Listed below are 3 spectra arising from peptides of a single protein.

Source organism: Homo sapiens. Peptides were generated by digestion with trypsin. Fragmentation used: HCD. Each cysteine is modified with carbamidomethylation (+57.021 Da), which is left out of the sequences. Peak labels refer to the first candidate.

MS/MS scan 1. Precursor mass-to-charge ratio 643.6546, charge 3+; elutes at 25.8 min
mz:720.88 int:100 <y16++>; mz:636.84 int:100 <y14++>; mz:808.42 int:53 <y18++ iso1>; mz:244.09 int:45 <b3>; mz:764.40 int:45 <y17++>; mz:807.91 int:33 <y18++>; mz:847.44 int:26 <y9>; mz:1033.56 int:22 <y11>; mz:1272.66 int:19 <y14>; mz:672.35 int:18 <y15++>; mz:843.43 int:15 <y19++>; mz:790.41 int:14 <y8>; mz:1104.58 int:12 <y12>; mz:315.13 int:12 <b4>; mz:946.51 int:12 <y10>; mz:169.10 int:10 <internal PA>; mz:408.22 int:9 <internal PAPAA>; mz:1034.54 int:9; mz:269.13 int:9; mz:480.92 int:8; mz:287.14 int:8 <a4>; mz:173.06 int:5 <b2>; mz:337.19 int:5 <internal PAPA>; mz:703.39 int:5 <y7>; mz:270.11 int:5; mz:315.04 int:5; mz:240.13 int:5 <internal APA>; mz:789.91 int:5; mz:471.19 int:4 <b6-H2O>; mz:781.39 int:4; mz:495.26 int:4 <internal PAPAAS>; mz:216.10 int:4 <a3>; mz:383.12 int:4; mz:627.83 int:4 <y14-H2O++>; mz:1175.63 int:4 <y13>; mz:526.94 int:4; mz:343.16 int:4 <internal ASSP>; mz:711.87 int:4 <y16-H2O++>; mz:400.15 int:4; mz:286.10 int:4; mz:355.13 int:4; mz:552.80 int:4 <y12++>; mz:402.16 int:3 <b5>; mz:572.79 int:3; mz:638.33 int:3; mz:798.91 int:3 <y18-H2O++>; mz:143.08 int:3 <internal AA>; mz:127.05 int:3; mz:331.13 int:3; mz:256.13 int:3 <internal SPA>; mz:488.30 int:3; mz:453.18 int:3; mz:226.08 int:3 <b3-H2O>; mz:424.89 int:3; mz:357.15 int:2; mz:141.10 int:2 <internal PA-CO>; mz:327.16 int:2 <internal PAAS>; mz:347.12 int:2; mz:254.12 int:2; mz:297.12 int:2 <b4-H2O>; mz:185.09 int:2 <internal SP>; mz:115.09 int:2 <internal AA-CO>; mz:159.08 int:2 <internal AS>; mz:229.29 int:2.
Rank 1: GDAASSPAPAASVGSSQGGARK - 99%

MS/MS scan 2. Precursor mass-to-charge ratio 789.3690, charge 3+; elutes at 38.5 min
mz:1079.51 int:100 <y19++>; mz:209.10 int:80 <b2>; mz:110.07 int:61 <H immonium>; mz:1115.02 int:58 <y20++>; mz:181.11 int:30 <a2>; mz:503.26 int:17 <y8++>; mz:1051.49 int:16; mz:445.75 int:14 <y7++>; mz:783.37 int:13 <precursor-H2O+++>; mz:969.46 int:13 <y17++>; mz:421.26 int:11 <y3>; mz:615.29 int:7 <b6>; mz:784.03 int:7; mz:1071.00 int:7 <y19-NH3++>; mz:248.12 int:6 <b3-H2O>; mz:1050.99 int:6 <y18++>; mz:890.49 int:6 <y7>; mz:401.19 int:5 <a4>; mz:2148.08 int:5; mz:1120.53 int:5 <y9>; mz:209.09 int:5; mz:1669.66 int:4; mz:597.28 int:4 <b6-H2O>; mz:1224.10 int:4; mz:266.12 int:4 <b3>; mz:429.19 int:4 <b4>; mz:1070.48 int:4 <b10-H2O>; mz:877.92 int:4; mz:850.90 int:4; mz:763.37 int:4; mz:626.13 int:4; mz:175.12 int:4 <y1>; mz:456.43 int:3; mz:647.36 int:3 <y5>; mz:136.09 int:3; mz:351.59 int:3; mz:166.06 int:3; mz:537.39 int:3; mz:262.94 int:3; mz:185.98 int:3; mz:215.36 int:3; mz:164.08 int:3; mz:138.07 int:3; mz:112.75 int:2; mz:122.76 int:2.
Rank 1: HAGYSVVEMNASDDRSPEVFR - 99%

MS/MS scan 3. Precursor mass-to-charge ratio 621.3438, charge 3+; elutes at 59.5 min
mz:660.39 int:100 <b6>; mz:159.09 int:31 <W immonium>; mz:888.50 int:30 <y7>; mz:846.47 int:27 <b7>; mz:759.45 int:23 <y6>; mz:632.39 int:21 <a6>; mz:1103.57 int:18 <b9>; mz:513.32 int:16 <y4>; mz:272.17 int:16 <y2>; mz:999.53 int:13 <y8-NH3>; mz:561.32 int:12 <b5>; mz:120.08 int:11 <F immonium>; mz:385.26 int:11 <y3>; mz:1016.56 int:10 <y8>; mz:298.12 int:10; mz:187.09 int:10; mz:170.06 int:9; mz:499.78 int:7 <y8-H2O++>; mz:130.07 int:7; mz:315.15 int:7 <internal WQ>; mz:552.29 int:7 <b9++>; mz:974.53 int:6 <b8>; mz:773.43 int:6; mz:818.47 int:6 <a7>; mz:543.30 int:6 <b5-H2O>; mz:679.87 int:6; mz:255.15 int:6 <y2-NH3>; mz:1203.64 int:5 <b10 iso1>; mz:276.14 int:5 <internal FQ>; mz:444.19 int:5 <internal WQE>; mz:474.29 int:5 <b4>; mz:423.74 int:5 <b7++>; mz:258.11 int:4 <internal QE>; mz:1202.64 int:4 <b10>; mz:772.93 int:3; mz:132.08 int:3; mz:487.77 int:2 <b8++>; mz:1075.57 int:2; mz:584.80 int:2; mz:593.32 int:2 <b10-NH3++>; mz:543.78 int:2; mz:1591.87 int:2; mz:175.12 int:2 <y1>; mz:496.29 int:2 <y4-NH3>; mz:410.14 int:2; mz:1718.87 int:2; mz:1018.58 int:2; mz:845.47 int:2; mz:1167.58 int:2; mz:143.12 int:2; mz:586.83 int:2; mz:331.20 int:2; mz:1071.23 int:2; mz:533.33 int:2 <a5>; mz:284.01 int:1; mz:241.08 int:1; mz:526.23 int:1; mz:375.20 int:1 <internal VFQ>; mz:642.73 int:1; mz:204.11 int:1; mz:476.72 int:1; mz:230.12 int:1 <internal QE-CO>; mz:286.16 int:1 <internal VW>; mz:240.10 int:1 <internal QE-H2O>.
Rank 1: RGLFSVWQEVFQLPR - 99%

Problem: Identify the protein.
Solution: Chromosome transmission fidelity protein 18 homolog (CHTF18, Q8WVB6).

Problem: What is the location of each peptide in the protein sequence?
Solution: GDAASSPAPAASVGSSQGGARK (59-80), HAGYSVVEMNASDDRSPEVFR (390-410), RGLFSVWQEVFQLPR (584-598).

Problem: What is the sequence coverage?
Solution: Sequence coverage: 58/975 residues, 6%.